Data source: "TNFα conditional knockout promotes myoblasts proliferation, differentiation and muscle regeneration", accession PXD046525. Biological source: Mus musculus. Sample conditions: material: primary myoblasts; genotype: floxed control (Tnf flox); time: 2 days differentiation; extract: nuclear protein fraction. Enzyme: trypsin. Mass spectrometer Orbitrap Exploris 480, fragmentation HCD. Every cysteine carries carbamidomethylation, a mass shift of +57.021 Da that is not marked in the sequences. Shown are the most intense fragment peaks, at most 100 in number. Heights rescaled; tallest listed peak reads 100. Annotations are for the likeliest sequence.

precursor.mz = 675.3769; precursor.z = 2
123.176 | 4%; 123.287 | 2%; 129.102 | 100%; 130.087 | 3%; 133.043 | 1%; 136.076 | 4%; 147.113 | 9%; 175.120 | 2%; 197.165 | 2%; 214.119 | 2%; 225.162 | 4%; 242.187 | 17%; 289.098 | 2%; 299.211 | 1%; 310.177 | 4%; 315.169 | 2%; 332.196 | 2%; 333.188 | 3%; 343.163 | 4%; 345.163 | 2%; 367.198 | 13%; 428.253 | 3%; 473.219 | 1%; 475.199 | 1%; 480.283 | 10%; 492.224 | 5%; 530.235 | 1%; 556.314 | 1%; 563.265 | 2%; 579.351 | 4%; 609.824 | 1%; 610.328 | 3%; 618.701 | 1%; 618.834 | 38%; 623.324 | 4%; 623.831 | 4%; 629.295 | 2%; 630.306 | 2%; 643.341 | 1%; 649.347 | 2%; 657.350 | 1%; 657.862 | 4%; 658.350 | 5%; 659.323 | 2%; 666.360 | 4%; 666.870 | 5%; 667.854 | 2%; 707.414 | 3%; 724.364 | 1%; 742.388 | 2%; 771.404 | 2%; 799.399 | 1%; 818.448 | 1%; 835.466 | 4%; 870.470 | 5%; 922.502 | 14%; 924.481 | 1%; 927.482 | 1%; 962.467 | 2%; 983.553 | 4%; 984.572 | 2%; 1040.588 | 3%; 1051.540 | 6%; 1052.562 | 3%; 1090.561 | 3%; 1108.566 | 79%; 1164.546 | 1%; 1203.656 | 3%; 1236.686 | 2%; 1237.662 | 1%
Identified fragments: 147.113 -> y1 +K; 310.177 -> y2 +Y; 367.198 -> y3 +G; 480.283 -> y4 +L; 579.351 -> y5 +V; 707.414 -> y6 +Q; 835.466 -> y7 +Q; 922.502 -> y8 +S; 1051.540 -> y9 +E; 1108.566 -> y10 +G; 618.834 -> y11 2+ +K; 242.187 -> b2 +LK; 299.211 -> b3 +G; 428.253 -> b4 +E; 643.341 -> b6 +SQ; 771.404 -> b7 +Q; 870.470 -> b8 +V; 983.553 -> b9 +L; 129.102 -> y1-H2O; 130.087 -> y1-NH3; 818.448 -> y7-NH3; 1090.561 -> y10-H2O; 609.824 -> y11-H2O 2+; 225.162 -> b2-NH3; 666.870 -> p-NH3 2+; 315.169 -> internal KGE; 136.076 -> Imm-Y
Leading candidate: LKGESQQVLGYK
Confidence in the match: very strong, 99%
Could also be: n/a
Modifications: none; Mass error: +3.1 ppm; Explained intensity: 77%; Bond coverage: 11 of 11; Neutral mass: 1348.739 Da; Residues whose order the peaks leave open: none